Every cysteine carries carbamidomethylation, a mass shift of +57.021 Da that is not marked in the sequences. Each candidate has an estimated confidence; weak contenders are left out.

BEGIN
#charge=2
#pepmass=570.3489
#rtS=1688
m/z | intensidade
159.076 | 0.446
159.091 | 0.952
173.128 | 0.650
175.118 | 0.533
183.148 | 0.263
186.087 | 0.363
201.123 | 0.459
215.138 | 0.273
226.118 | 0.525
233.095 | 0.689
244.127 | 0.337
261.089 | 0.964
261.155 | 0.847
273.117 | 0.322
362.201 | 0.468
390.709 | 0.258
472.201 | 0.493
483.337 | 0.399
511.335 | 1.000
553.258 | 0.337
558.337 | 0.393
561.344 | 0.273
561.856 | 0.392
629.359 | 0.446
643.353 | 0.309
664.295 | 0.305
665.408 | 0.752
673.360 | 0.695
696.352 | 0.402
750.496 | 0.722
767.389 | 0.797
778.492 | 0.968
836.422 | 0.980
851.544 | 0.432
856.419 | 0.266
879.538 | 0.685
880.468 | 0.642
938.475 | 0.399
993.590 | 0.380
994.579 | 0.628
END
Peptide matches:
1) RLGALPGLTNK 0.99
Mods: none
Precursor error: +0.9 ppm
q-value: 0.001
Protein: Small ribosomal subunit protein uS4c (rps4, Q3C1H5)
Measured neutral mass: 1138.683 Da
Ions assigned:
- b5, 511.335
- b8, 778.492
- y2, 261.155
- b7, 665.408
- a8, 750.496
- b9, 879.538
- y3, 362.201
- y6, 629.359
- a9, 851.544
- a5, 483.337
- b10, 993.590
- y2-NH3, 244.127
- precursor-H2O++, 561.344

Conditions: Organism(s): Nicotiana benthamiana. Experimental condition: material: leaf; treatment: biotin labelling; time: 30 min; extract: streptavidin enrichment of biotinylated proteins. Digestion of the proteins employed trypsin. These are HCD spectra acquired on Q Exactive.